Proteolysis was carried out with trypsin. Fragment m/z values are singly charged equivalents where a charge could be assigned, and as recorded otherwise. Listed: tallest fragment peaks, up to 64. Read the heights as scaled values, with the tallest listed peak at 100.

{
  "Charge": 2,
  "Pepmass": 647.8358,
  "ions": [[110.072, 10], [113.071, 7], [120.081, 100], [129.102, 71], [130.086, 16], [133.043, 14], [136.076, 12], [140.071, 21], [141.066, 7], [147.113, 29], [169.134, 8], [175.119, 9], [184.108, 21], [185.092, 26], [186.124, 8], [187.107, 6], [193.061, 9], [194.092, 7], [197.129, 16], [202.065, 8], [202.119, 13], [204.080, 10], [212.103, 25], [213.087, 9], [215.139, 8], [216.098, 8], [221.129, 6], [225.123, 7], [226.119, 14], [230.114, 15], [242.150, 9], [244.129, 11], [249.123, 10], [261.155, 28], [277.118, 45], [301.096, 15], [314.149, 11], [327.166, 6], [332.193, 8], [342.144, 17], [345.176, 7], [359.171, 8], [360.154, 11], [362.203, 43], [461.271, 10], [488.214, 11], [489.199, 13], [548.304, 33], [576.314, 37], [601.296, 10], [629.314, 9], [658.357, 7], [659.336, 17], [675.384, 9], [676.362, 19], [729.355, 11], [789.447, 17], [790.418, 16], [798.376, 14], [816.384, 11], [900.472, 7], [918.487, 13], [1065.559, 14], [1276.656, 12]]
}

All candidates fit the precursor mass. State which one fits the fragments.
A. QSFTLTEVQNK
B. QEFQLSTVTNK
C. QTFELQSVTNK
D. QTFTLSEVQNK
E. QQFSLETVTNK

Selected: C, QTFELQSVTNK. b and y ions that find a matching peak: 3 for A, 4 for B, 10 for C, 5 for D and 4 for E.

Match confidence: secure, 99%
Fragment annotation:
  120.081 immonium F
  129.102 y_1-H2O
  277.118 int(FE)
  362.203 y_3
  548.304 y_5
  147.113 y_1
  261.155 y_2
  212.103 b_2-H2O
  676.362 y_6
  789.447 y_7
  659.336 y_6-NH3
  130.086 y_1-NH3
  230.114 b_2
  1065.559 y_9
  918.487 y_8
  489.199 b_4-NH3
  202.119 a_2
  244.129 y_2-NH3
  816.384 b_7-H2O
  729.355 b_6-H2O
  488.214 b_4-H2O
  360.154 b_3-NH3
  249.123 int(TF)
  601.296 b_5-H2O
  461.271 y_4
  213.087 b_2-NH3
  242.150 int(LQ)
  216.098 int(QS)
  359.171 b_3-H2O
  345.176 y_3-NH3
  658.357 y_6-H2O
  900.472 y_8-H2O
  221.129 int(TF-CO)
  187.107 int(SV)